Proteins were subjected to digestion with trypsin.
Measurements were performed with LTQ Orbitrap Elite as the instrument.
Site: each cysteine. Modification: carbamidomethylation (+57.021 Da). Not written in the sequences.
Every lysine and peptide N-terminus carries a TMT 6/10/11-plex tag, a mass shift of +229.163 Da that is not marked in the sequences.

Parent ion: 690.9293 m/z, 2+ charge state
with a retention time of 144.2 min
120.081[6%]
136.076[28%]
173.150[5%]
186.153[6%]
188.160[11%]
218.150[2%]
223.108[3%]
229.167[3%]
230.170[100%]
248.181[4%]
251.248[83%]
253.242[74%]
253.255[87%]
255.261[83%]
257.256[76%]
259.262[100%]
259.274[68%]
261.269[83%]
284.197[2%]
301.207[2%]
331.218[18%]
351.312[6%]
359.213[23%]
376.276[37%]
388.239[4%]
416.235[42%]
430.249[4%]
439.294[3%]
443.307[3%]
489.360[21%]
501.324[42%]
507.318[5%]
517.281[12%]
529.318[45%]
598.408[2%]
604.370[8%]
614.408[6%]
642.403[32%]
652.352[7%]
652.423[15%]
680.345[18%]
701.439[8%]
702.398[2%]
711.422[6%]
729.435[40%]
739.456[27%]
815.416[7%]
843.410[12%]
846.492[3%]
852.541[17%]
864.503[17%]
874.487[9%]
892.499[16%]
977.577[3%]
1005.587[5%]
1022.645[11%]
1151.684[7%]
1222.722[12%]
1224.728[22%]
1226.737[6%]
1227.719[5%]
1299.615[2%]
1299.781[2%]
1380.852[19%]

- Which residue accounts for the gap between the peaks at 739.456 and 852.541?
  Taking the difference yields 113.085, in agreement with leucine or isoleucine (L/I), residue mass 113.084.

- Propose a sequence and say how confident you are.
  {"EGILSYLK": 0.99}

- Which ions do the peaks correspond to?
  136.076 immonium Y | 230.170 tag ion | 284.197 int GIL | 331.218 a1 | 359.213 b1 | 376.276 y1 | 388.239 a2 | 416.235 b2 | 489.360 y2 | 501.324 a3 | 529.318 b3 | 614.408 a4 | 642.403 b4 | 652.423 y3 | 701.439 a5 | 711.422 b5-H2O | 729.435 b5 | 739.456 y4 | 852.541 y5 | 864.503 a6 | 874.487 b6-H2O | 892.499 b6 | 1005.587 b7 | 1022.645 y7 | 1380.852 parent

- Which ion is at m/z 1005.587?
  The signal at m/z 1005.587 corresponds to b7, namely the first 7 residues (EGILSYL), charge 1+.

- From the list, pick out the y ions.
  y1, y2, y3, y4, y5 and y7.

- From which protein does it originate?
  Nucleoporin NDC1 (MGAL_10B067623, A0A8B6CP56), residues 418 to 425.